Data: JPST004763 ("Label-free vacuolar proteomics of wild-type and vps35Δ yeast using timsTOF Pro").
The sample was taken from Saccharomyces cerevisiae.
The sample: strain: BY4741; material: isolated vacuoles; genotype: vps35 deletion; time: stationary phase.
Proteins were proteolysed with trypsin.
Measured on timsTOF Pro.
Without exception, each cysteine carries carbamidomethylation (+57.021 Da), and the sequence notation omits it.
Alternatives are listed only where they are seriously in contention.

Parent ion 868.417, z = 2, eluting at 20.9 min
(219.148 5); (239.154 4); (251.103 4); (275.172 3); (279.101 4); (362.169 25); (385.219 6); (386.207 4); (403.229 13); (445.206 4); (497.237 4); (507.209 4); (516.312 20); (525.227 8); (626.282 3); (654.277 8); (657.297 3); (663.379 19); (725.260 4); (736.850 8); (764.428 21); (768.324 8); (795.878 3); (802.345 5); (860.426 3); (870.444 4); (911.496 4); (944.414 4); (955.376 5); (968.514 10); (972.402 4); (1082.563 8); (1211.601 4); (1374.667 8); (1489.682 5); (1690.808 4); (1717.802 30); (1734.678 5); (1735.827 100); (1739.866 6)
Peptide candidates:
1. FVDYENGFTFLQQK: 0.99
Chemical formula: C82H114N18O24 | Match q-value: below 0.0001 | From protein: Vacuolar morphogenesis protein 6 (VAM6, Q07468) | Protein's organism: Saccharomyces cerevisiae | Observed mass: 1734.819 Da | Residues the ladder does not order: F1-V2, Q13-K14
Fragment matches: a2 219.148, y2 275.172, b3 362.169, y3-H2O 385.219, y3-NH3 386.207, y3 403.229, a4 497.237, int(VDYE) 507.209, y4 516.312, b4 525.227, a5 626.282, b5 654.277, y5 663.379, y6 764.428, b6 768.324, y7 911.496, a8 944.414, b8-NH3 955.376, y8 968.514, b8 972.402, y9 1082.563, y10 1211.601, y11 1374.667, y12 1489.682, parent 1735.827